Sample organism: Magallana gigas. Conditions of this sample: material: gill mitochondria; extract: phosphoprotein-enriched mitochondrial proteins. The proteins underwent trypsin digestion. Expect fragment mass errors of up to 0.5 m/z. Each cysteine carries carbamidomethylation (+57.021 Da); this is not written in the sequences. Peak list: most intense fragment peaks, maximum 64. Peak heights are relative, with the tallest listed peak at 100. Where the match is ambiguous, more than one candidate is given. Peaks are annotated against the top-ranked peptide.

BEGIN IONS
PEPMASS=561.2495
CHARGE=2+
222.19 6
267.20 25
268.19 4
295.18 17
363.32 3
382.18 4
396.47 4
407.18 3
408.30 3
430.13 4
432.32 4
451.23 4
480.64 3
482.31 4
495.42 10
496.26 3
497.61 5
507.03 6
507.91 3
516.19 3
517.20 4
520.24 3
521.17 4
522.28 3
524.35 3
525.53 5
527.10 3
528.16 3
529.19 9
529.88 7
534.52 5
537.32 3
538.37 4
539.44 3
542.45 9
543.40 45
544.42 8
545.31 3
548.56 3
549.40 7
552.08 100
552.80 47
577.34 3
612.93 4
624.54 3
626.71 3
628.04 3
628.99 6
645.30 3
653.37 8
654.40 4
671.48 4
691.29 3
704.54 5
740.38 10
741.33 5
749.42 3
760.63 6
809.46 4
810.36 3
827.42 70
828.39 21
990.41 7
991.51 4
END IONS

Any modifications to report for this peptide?
No, nothing to report.

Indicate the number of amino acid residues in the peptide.
It has 10 residues.

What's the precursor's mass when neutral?
Mass (neutral) 1120.484 Da, computed as (m/z − 1.00728) × 2.

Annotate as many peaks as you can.
408.30 = y3 +NFK, 495.42 = y4 +S, 653.37 = y6 +SA, 740.38 = y7 +S, 827.42 = y8 +S, 990.41 = y9 +Y, 295.18 = b2 +MY, 382.18 = b3 +S, 828.39 = b8, 809.46 = y8-H2O, 451.23 = b4-H2O, 267.20 = a2, 552.08 = prec-H2O²⁺, 496.26 = y4+i, 654.40 = y6+i, 741.33 = y7+i, 991.51 = y9+i

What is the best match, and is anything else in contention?
1. MYSSSASNFK, 0.99

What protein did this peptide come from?
Calpain-5 (CGI_10008828, K1R1C6), residues 484 to 493 (shared; other genes: 2).

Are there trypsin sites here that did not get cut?
No.